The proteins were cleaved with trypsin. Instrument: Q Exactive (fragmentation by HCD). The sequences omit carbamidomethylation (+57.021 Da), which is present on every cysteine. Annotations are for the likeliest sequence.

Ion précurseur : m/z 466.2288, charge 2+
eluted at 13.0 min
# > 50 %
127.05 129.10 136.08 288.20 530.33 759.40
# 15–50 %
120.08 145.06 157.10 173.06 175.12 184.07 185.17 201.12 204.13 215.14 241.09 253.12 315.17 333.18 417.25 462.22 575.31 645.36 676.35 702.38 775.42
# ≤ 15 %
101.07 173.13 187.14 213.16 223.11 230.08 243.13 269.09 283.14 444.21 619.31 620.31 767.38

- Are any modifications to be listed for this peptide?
  None.

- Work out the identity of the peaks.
  175.12	y1
288.20	y2
417.25	y3
530.33	y4
645.36	y5
702.38	y6
759.40	y7
173.06	b2
230.08	b3
269.09	b4-H2O
145.06	a2

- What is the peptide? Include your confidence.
  GDGGDLEIR (firm)

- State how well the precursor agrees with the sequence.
  The theoretical m/z is 466.2276, which gives an error of +2.5 ppm.